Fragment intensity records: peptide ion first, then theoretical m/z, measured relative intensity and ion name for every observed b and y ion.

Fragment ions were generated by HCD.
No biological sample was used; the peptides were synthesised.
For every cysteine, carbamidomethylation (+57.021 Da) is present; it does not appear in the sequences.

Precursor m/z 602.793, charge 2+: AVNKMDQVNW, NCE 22
171.113   18.0% [b2] | 205.097   100.0% [y1] | 285.156   5.0% [b3] | 319.140   79.0% [y2] | 394.192   5.0% [b7++] | 413.251   5.0% [b4] | 418.208   11.0% [y3] | 443.726   5.0% [b8++] | 500.748   19.0% [b9++] | 517.740   4.0% [y8++]
544.291   8.0% [b5] | 546.267   5.0% [y4] | 567.274   2.0% [y9++] | 659.318   11.0% [b6] | 661.294   3.0% [y5] | 787.377   25.0% [b7] | 792.334   3.0% [y6] | 886.445   63.0% [b8] | 920.429   4.0% [y7] | 1000.488   53.0% [b9]
1034.472   23.0% [y8]

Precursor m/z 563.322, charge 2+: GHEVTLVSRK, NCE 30
147.113   41.0% [y1] | 195.088   50.0% [b2] | 324.130   37.0% [b3] | 390.246   5.0% [y3] | 423.199   13.0% [b4] | 466.282   100.0% [y8++] | 489.314   7.0% [y4] | 490.270   6.0% [b9++] | 524.246   3.0% [b5] | 534.812   11.0% [y9++]
602.398   10.0% [y5] | 637.330   2.0% [b6] | 703.446   33.0% [y6] | 736.399   1.0% [b7] | 802.515   29.0% [y7] | 823.431   8.0% [b8] | 931.557   63.0% [y8]

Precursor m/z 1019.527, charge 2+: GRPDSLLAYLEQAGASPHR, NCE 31
175.119   50.0% [y1] | 214.130   34.0% [b2] | 409.231   14.0% [y3] | 426.210   100.0% [b4] | 496.263   6.0% [y4] | 513.242   9.0% [b5] | 567.300   3.0% [y5] | 624.321   8.0% [y6] | 626.326   7.0% [b6] | 695.358   8.0% [y7]
739.410   8.0% [b7] | 810.447   8.0% [b8] | 823.417   26.0% [y8] | 912.966   3.0% [y17++] | 952.460   12.0% [y9] | 973.510   7.0% [b9] | 1065.544   10.0% [y10] | 1086.594   5.0% [b10] | 1215.637   18.0% [b11] | 1228.607   19.0% [y11]
1299.644   22.0% [y12] | 1343.695   4.0% [b12] | 1412.728   14.0% [y13] | 1414.733   4.0% [b13] | 1471.754   3.0% [b14] | 1525.812   7.0% [y14] | 1542.791   6.0% [b15] | 1612.844   57.0% [y15] | 1629.823   13.0% [b16] | 1824.924   29.0% [y17]
1863.935   20.0% [b18]

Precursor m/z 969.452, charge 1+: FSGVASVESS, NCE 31
106.050   10.9% [y1] | 193.082   21.9% [y2] | 235.108   54.7% [b2] | 292.129   93.8% [b3] | 322.124   43.8% [y3] | 391.198   100.0% [b4] | 421.193   7.8% [y4] | 462.235   84.4% [b5] | 508.225   18.8% [y5] | 549.267   59.4% [b6]
579.262   26.6% [y6] | 648.335   28.1% [b7] | 678.330   17.2% [y7] | 777.378   21.9% [b8] | 864.410   7.8% [b9]

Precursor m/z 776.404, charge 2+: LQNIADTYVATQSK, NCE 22
234.145   7.0% [y2] | 242.150   60.0% [b2] | 356.193   42.0% [b3] | 362.203   6.0% [y3] | 463.251   16.0% [y4] | 469.277   39.0% [b4] | 534.288   25.0% [y5] | 540.314   12.0% [b5] | 633.357   13.0% [y6] | 655.341   7.0% [b6]
655.833   6.0% [y12++] | 719.862   9.0% [y13++] | 756.389   4.0% [b7] | 796.420   13.0% [y7] | 897.468   16.0% [y8] | 919.452   4.0% [b8] | 1012.495   37.0% [y9] | 1018.520   7.0% [b9] | 1083.532   100.0% [y10] | 1089.557   5.0% [b10]
1196.616   19.0% [y11] | 1310.659   64.0% [y12] | 1318.664   2.0% [b12]

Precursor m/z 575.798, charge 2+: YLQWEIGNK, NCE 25
147.113   3.0% [y1] | 261.156   4.0% [y2] | 277.155   49.0% [b2] | 318.177   25.0% [y3] | 405.213   28.0% [b3] | 431.261   19.0% [y4] | 437.725   34.0% [y7++] | 494.267   8.0% [y8++] | 560.304   20.0% [y5] | 591.293   4.0% [b4]
720.335   6.0% [b5] | 746.383   78.0% [y6] | 833.419   4.0% [b6] | 874.442   100.0% [y7] | 890.441   1.0% [b7] | 987.526   14.0% [y8]

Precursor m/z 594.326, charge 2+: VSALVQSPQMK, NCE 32
147.113   30.0% [y1] | 187.108   23.0% [b2] | 258.145   38.0% [b3] | 278.153   11.0% [y2] | 371.229   48.0% [b4] | 406.212   3.0% [y3] | 409.215   5.0% [y7++] | 470.297   6.0% [b5] | 503.265   70.0% [y4] | 590.297   62.0% [y5]
718.355   78.0% [y6] | 817.424   100.0% [y7] | 930.508   35.0% [y8] | 1001.545   33.0% [y9] | 1088.577   23.0% [y10]